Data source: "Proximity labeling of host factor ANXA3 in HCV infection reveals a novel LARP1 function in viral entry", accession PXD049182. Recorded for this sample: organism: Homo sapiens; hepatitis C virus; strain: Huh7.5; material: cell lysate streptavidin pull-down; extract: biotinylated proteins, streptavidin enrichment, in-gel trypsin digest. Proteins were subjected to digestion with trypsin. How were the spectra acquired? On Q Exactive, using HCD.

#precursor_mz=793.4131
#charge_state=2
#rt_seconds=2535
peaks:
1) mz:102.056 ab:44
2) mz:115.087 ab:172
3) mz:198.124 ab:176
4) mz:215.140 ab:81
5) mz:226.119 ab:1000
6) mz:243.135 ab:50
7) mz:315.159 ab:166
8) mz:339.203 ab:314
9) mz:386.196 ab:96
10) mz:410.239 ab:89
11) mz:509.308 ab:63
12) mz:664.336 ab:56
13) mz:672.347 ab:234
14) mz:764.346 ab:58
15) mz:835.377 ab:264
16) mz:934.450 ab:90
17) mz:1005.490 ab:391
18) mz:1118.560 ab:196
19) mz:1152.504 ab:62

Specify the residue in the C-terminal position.
Lysine, K.

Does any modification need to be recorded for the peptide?
Yes, the peptide has carbamidomethylation on C13 and a heavy SILAC label on K14.

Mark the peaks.
315.159	y2 +C(cam)K(+8)
386.196	y3 +A
764.346	y6 +NTY
835.377	y7 +A
934.450	y8 +V
1005.490	y9 +A
1118.560	y10 +I
672.347	y12^2 +PQ
243.135	b2 +LE
215.140	a2
198.124	PQ-CO internal
226.119	PQ internal
339.203	PQI internal
410.239	PQIA internal
509.308	PQIAV internal
102.056	E immonium

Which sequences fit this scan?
{"LEPQIAVANTYAC(cam)K(+8)": 0.99}

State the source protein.
Perilipin-2 (PLIN2, Q99541, Homo sapiens), residues 72 to 85.

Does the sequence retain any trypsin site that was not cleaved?
Missed sites: 0.

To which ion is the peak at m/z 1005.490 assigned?
The signal at m/z 1005.490 corresponds to y9, namely the last 9 residues (AVANTYACK), charge 1+.